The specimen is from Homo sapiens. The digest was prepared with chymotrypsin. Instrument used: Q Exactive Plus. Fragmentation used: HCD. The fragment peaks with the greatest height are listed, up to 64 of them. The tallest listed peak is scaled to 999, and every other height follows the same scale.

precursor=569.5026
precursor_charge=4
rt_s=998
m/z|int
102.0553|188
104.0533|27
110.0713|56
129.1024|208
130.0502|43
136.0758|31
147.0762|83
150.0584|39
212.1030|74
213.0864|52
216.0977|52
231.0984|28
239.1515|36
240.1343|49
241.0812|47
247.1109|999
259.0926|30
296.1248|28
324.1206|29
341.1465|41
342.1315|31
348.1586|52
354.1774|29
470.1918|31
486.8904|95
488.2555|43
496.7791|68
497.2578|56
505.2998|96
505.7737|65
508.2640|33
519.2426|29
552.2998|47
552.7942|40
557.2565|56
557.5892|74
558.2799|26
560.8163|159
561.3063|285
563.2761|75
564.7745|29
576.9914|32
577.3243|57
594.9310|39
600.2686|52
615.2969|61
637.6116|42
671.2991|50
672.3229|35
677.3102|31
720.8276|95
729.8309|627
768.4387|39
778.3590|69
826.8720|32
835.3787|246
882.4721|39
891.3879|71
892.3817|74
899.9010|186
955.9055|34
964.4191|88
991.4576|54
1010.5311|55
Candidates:
#1 SQDNRKKEQDGGDPNEETPM (0.99)
Mods: none; Molecular formula: C89H143N29O39S; Monoisotopic mass: 2273.9819 Da; Precursor mass error: -0.3 ppm; Explained intensity: 62%; Protein: P2Y purinoceptor 12 (P2RY12, Q9H244); Organism: Homo sapiens
Marked peaks:
| m/z | ion |
|---|---|
| 150.0584 | y1 |
| 247.1109 | y2 |
| 348.1586 | y3 |
| 216.0977 | b2 |
| 615.2969 | b10^2 |
| 672.3229 | b12^2 |
| 729.8309 | b13^2 |
| 486.8904 | b13^3 |
| 778.3590 | b14^2 |
| 519.2426 | b14^3 |
| 835.3787 | b15^2 |
| 557.2565 | b15^3 |
| 899.9010 | b16^2 |
| 600.2686 | b16^3 |
| 964.4191 | b17^2 |
| 720.8276 | b13-H2O^2 |
| 826.8720 | b15-NH3^2 |
| 891.3879 | b16-NH3^2 |
| 955.9055 | b17-NH3^2 |
| 212.1030 | internal PN |
| 213.0864 | internal DP |
| 231.0984 | internal ET |
| 241.0812 | internal EE-H2O |
| 259.0926 | internal EE |
| 341.1465 | internal PNE |
| 470.1918 | internal PNEE |
| 102.0553 | imm. E |
| 104.0533 | imm. M |
| 557.5892 | b15^3 M+1 |